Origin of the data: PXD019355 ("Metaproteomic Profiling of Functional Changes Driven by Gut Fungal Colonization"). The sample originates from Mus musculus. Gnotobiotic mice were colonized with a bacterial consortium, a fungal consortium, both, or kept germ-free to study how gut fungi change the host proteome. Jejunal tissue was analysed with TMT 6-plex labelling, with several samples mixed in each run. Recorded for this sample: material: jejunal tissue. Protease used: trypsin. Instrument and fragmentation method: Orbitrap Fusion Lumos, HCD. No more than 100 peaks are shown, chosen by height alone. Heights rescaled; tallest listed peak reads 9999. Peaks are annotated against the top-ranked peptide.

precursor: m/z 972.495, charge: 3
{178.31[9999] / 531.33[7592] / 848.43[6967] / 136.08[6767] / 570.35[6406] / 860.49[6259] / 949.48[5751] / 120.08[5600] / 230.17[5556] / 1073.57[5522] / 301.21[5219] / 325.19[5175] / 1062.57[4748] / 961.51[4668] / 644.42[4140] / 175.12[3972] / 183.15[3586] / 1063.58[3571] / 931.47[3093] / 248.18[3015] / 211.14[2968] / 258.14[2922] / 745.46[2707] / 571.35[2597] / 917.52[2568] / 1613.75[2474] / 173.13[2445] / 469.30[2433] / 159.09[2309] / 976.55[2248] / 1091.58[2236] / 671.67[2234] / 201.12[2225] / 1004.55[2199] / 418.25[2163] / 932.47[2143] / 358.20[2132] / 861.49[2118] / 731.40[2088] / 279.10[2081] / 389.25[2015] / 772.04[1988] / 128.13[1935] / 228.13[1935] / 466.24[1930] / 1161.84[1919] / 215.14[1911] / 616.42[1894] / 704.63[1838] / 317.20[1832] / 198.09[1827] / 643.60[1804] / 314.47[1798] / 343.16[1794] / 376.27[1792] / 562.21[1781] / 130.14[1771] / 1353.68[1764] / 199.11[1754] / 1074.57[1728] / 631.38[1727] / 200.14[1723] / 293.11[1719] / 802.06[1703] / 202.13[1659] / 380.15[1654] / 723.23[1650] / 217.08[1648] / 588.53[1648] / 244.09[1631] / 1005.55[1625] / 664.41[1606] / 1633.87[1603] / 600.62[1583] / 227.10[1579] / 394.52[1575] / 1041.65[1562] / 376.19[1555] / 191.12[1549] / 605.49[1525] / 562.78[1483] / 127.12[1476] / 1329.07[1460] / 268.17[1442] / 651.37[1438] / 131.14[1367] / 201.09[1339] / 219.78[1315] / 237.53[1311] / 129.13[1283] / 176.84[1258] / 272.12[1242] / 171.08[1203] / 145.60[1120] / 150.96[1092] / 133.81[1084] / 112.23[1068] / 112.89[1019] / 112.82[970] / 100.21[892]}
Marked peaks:
reporter 127.12
reporter 128.13
reporter 129.13
reporter 130.14
reporter 131.14
imm(Y) 136.08
y1 175.12
intact tag 230.17
b1 301.21
internal VNE 343.16
internal TYD 380.15
y3 389.25
b3 469.30
b4 570.35
b4 isotope 571.35
y6 731.40
b6 848.43
b7-H2O 931.47
b7-H2O isotope 932.47
b7 949.48
y8 961.51
b8 1062.57
b8 isotope 1063.58
Match: (tmt)-APATYDTLLQMEYLDMVVNETLR
P(correct): 90%
Molecular formula: C126[13C]4H208N29[15N]O41S2; Theoretical neutral mass: 2914.4659 Da; Matched intensity: 32%; Bonds covered: 10 of 22; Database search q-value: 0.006; Observed mass: 2914.463 Da